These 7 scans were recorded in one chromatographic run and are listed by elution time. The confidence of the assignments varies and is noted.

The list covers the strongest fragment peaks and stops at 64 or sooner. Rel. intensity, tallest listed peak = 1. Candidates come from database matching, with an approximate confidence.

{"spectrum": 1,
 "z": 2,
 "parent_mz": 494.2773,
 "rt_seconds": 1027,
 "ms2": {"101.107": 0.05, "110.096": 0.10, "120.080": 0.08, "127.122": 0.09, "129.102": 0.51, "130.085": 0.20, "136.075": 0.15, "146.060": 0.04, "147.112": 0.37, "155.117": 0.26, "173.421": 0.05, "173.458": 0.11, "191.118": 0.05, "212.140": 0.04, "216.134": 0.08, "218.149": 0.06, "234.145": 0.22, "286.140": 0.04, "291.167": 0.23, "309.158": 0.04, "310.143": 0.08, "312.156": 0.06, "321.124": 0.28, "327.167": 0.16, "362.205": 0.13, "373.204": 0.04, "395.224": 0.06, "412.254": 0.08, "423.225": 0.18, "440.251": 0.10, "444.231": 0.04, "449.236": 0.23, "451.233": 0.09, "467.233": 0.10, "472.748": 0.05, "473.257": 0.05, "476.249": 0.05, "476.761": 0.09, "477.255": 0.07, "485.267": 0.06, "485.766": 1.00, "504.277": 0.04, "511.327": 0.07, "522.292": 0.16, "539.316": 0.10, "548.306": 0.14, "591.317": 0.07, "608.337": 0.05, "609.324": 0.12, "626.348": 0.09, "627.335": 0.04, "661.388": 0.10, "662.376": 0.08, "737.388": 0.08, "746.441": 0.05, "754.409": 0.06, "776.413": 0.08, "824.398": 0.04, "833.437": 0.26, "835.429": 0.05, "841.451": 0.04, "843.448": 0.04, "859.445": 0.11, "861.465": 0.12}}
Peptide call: (+26)-KGDIVSAGSK
Reliability: strong
Modified residues: an acetaldehyde adduct on the N-terminus; Protein: Large ribosomal subunit protein uL2 (rplB, Q8RIF8); Species: Fusobacterium nucleatum
Peaks accounted for:
101.107	immonium K
127.122	a1
129.102	y1-H2O
130.085	y1-NH3
147.112	y1
155.117	b1
212.140	b2
216.134	y2-H2O
234.145	y2
286.140	int GDI
291.167	y3
309.158	b3-H2O
310.143	b3-NH3
327.167	b3
362.205	y4
412.254	a4
423.225	b4-NH3
440.251	b4
449.236	y5
485.267	precursor-H2O 2+
485.766	precursor-NH3 2+
511.327	a5
522.292	b5-NH3
539.316	b5
548.306	y6
608.337	b6-H2O
609.324	b6-NH3
626.348	b6
661.388	y7
737.388	b8-NH3
754.409	b8
776.413	y8
833.437	y9
841.451	b9

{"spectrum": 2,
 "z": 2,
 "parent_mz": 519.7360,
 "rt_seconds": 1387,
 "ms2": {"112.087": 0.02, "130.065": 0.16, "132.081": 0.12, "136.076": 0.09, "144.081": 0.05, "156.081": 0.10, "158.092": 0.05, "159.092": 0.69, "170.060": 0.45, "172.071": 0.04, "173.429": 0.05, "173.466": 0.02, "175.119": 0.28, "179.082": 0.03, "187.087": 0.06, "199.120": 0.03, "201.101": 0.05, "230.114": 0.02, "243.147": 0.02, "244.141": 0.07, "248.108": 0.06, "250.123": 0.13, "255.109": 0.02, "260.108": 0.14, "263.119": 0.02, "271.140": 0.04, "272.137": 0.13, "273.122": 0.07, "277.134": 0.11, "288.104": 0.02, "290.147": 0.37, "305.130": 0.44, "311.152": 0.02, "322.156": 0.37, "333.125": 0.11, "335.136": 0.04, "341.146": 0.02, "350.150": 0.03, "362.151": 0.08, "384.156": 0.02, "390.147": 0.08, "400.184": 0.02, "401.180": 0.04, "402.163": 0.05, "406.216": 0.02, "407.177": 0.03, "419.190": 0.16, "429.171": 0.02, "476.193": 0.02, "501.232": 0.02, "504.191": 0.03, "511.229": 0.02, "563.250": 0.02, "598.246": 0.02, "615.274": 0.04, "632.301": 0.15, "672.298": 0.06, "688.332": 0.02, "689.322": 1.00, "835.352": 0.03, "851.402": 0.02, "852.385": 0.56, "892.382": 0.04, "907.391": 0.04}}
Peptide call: WYGNVEN(deam)R
Reliability: very strong
Modified residues: deamidation on N7; Protein: Major outer membrane protein (HMPREF0397_1003, D5RCR8); Species: Fusobacterium nucleatum
Peaks accounted for:
112.087	immonium R-NH3
136.076	immonium Y
158.092	y1-NH3
159.092	immonium W
172.071	int GN
175.119	y1
271.140	int GNV
272.137	y2-H2O
273.122	y2-NH3
290.147	y2
322.156	a2
335.136	int YGN
350.150	b2
400.184	int GNVE
401.180	y3-H2O
402.163	y3-NH3
419.190	y3
501.232	y4-NH3
504.191	b4-NH3
615.274	y5-NH3
632.301	y5
672.298	y6-NH3
689.322	y6
835.352	y7-NH3
852.385	y7

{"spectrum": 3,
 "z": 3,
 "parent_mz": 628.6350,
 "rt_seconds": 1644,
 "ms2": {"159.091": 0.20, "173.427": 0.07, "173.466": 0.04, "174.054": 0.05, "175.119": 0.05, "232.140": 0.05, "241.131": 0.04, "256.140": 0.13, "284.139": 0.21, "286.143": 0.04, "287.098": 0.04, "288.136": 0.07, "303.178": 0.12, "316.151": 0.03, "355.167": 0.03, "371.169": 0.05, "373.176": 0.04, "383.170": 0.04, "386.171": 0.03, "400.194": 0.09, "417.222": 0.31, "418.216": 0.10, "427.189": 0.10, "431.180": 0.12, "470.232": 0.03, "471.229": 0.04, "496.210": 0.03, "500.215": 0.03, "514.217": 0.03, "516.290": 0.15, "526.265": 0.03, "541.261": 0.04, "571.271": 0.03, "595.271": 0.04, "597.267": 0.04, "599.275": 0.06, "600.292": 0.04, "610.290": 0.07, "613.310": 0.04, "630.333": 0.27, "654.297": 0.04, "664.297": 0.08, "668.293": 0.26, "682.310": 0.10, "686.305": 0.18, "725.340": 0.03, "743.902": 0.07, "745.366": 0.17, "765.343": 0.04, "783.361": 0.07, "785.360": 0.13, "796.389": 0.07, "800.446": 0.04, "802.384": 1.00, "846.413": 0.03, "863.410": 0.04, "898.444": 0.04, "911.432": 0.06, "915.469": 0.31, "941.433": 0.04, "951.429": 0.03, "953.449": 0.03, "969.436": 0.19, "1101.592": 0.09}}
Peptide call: K(cm)EDPASPWLGDNVNAGR
Reliability: moderate
Competing matches: (cm)-KEDPASPWLGDNVNAGR [very weak]
Same sequence; the site is what is uncertain.
Peaks accounted for under the best match:
159.091	immonium W
175.119	y1
232.140	y2
284.139	int PW
286.143	int LGD
287.098	int GDN
303.178	y3
316.151	b2
383.170	b7-H2O 2+
386.171	int GDNV
400.194	y4-NH3
417.222	y4
431.180	b3
516.290	y5
571.271	a5
599.275	b5
613.310	y6-NH3
630.333	y6
668.293	b6-H2O
686.305	b6
725.340	b13-H2O 2+
745.366	y7
765.343	b7-H2O
783.361	b7
785.360	y8-NH3
802.384	y8
898.444	y9-NH3
915.469	y9
951.429	b8-H2O
969.436	b8

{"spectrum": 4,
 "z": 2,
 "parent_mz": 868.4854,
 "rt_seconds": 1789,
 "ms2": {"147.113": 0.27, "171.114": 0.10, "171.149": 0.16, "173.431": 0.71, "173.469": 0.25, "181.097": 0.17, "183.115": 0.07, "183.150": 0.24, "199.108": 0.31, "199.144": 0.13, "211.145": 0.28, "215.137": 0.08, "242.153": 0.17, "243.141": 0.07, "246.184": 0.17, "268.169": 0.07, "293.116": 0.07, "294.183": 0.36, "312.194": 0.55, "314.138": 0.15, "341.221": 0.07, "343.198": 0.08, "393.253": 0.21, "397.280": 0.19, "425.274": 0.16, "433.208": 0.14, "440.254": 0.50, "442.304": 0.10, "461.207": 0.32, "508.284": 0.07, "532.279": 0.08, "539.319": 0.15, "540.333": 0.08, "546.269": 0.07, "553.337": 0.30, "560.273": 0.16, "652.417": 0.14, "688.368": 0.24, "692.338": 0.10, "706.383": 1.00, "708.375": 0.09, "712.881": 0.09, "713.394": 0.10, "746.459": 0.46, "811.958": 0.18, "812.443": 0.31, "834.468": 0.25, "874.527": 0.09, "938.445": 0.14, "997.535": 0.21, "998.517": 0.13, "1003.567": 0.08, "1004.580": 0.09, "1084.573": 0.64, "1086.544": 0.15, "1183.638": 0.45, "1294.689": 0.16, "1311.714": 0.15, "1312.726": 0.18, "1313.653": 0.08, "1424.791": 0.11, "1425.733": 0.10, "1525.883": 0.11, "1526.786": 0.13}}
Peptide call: LPTLQVSYKPTDFVK
Reliability: very strong
Modified residues: none; Protein: Major outer membrane protein (HMPREF0397_1003, D5RCR8); Species: Fusobacterium nucleatum; Termini: one end was not made by the enzyme
Peaks accounted for:
147.113	y1
171.114	int PT-CO
181.097	int PT-H2O
183.150	a2
199.108	int PT
211.145	b2
242.153	int LQ
246.184	y2
294.183	b3-H2O
312.194	b3
314.138	int PTD
341.221	int LQV
343.198	int TLQ
393.253	y3
397.280	a4
425.274	b4
440.254	int PTLQ
461.207	int PTDF
508.284	y4
539.319	int PTLQV
553.337	b5
560.273	int PTDFV
652.417	b6
688.368	y6-H2O
706.383	y6
712.881	y12 2+
811.958	y14 2+
834.468	y7
997.535	y8
1084.573	y9
1183.638	y10
1294.689	y11-NH3
1311.714	y11
1312.726	y11 iso1
1424.791	y12

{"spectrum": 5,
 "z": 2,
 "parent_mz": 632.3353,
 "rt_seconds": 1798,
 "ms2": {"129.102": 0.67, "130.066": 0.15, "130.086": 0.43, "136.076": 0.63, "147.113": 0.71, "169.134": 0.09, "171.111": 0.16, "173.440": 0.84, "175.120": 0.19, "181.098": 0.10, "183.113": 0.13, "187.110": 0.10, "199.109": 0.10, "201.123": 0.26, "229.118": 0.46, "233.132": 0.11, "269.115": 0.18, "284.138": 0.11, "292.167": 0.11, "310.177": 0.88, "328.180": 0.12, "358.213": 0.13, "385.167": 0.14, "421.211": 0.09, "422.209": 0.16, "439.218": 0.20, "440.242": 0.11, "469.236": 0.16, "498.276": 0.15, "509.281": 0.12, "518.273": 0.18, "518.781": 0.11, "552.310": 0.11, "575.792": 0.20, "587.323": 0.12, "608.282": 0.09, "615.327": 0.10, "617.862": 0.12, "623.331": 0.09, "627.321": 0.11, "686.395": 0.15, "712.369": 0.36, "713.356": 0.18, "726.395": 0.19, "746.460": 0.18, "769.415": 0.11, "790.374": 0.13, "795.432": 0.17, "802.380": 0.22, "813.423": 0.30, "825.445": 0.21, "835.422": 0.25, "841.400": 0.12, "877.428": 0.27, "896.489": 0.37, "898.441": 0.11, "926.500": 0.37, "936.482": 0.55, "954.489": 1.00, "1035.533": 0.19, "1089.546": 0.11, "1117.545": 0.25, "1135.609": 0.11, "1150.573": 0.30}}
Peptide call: (+26)-VNAGTDKEIYK
Reliability: strong
Modified residues: an acetaldehyde adduct on the N-terminus; Protein: Phage tail protein I (DNF10_00910, A0A323TXY7); Species: Fusobacterium nucleatum
Peaks accounted for:
129.102	y1-H2O
130.086	y1-NH3
136.076	immonium Y
147.113	y1
292.167	y2-H2O
310.177	y2
421.211	b8 2+
469.236	b5
552.310	y4
623.331	precursor-H2O 2+
712.369	b7
795.432	y6
841.400	b8
896.489	y7
926.500	a9
936.482	b9-H2O
954.489	b9
1117.545	b10

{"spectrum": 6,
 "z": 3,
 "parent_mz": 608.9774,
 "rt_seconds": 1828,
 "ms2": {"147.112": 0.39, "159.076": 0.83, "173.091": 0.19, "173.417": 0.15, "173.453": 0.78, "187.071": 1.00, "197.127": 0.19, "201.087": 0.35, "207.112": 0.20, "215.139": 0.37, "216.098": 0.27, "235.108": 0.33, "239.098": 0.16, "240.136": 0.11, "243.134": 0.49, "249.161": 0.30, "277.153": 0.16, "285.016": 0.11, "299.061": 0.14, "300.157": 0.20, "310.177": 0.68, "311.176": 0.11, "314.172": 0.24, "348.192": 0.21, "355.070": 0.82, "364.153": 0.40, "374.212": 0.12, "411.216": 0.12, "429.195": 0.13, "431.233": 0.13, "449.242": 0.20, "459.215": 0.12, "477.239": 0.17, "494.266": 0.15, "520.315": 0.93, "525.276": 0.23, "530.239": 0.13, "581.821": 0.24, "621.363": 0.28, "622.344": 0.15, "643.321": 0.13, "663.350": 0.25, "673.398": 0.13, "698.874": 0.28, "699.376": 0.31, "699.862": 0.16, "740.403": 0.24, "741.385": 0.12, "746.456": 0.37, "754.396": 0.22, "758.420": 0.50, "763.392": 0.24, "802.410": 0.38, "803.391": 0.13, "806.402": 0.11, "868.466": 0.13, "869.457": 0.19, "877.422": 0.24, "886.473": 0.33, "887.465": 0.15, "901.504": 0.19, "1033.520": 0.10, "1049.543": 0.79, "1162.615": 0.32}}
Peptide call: GEIEAYLYQHTPLYK
Reliability: very strong
Modified residues: none; Protein: Major outer membrane protein (HMPREF0397_1003, D5RCR8); Species: Fusobacterium nucleatum; Termini: one end was not made by the enzyme
Peaks accounted for:
147.112	y1
159.076	a2
173.091	int EA-CO
187.071	b2
201.087	int EA
207.112	int AY-CO
215.139	int EI-CO
235.108	int AY
243.134	int EI
249.161	int YL-CO
277.153	int YL
300.157	b3
310.177	y2
314.172	int IEA
348.192	int AYL
364.153	int EAY
429.195	b4
477.239	int IEAY
520.315	y4
525.276	y8 2+
530.239	int YQHT
581.821	y9 2+
621.363	y5
663.350	y10 2+
698.874	y11 2+
699.376	y11 2+ iso1
740.403	y6-H2O
741.385	y6-NH3
758.420	y6
763.392	y12 2+
868.466	y7-H2O
869.457	y7-NH3
886.473	y7
1049.543	y8
1162.615	y9

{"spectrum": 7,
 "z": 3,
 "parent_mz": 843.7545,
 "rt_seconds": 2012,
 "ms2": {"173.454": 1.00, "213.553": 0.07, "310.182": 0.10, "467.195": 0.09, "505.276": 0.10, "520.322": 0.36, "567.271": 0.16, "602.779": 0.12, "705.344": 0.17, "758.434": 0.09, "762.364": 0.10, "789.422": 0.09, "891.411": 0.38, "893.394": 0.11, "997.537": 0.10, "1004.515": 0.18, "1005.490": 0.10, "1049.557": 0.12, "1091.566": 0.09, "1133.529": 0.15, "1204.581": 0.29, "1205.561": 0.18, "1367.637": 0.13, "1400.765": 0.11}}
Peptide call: unknown

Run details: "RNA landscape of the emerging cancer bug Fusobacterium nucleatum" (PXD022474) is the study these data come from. Sampled organism(s): Fusobacterium nucleatum subsp. nucleatum ATCC 23726. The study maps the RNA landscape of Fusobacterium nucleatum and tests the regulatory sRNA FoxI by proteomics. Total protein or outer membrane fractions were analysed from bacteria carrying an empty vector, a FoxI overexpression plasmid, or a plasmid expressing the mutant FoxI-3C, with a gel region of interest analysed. Conditions of this sample: strain: ATCC 23726. Digested with trypsin. The mass spectrometer used was Orbitrap Fusion, with HCD as the fragmentation method.